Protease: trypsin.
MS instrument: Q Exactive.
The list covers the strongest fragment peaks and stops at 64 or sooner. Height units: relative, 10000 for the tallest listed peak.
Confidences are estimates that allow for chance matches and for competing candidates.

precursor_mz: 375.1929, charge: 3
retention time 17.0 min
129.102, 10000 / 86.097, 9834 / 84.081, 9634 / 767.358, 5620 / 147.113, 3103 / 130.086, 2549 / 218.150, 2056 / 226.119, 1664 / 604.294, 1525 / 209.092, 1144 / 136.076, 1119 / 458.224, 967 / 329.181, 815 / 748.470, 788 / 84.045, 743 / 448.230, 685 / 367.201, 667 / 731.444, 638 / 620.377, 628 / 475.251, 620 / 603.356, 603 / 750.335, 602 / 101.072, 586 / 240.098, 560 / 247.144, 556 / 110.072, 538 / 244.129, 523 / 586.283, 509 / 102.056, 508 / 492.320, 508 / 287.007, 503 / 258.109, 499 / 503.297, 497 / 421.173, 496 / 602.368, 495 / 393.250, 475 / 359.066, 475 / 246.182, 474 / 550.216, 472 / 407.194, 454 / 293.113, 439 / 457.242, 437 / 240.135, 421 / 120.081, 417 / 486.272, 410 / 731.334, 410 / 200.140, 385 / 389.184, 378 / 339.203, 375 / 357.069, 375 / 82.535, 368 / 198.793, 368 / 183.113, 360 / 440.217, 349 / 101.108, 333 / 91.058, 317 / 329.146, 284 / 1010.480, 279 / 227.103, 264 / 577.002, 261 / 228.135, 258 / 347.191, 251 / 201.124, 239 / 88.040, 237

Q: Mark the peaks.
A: {"84.045": "immonium E-H2O", "84.081": "immonium K-NH3", "86.097": "immonium L/I", "88.040": "immonium D", "101.072": "immonium Q", "101.108": "immonium K", "102.056": "immonium E", "129.102": "y1-H2O", "130.086": "y1-NH3", "136.076": "immonium Y", "147.113": "y1", "200.140": "y2-H2O", "201.124": "a2", "218.150": "y2", "240.098": "internal EQ-H2O", "244.129": "internal DK", "258.109": "internal EQ", "293.113": "internal YE", "329.146": "internal QEA", "329.181": "y3-H2O", "339.203": "b3-H2O", "347.191": "y3", "407.194": "internal DKY", "421.173": "internal YEQ", "448.230": "y7²⁺", "457.242": "y4-H2O", "458.224": "y4-NH3", "475.251": "y4", "550.216": "internal YEQE", "586.283": "y5-H2O", "604.294": "y5", "750.335": "y6-NH3", "767.358": "y6", "1010.480": "y8"}

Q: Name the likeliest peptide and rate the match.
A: LDKYEQEAK (confidence 99%)